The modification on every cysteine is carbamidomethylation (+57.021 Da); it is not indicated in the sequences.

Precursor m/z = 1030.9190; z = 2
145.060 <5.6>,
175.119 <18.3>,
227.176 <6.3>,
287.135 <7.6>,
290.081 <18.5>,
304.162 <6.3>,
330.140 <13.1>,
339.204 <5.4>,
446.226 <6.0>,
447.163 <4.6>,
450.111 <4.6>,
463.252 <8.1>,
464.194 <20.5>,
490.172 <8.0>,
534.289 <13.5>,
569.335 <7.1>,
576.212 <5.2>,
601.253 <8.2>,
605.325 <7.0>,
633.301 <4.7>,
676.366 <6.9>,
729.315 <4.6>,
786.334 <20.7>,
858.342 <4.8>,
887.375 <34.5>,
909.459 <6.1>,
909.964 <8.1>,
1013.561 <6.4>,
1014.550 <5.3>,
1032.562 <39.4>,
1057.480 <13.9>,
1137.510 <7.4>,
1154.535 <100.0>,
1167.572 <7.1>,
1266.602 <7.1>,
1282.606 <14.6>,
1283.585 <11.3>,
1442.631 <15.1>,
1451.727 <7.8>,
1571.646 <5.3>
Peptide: (carb)-TGQCECQPGITGQHCER
Posterior probability: 99%
Alternatives: none found
Modified residues: carbamylation on the N-terminus; Elemental formula: C78H125N29O31S3; Calculated monoisotopic mass: 2059.8258 Da; Explained intensity: 66%; Backbone bonds with an ion: 14 of 16; Protein match: Laminin subunit gamma-1 (LAMC1, P11047); Position in protein: 951-967; Neutral mass: 2059.823 Da; Order not fixed by the main ion series: G2-Q3, G9-I10
Peaks accounted for: 145.060: b1, 175.119: y1, 287.135: y2-NH3, 290.081: internal CE, 304.162: y2, 330.140: b3, 447.163: y3-NH3, 450.111: internal CEC, 464.194: y3, 490.172: b4, 601.253: y4, 729.315: y5, 786.334: y6, 887.375: y7, 1057.480: y9, 1137.510: y10-NH3, 1154.535: y10, 1282.606: y11, 1442.631: y12, 1571.646: y13

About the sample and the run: Organism of origin: Homo sapiens. Sample details: material: lung tissue; clinical group: lung squamous cell carcinoma tumor; method: label-free LC-MS/MS, Q Exactive, basic reversed-phase fractionation; fraction: bRPLC fraction 11. Proteolytic enzyme: trypsin. Method used for fragmentation: HCD.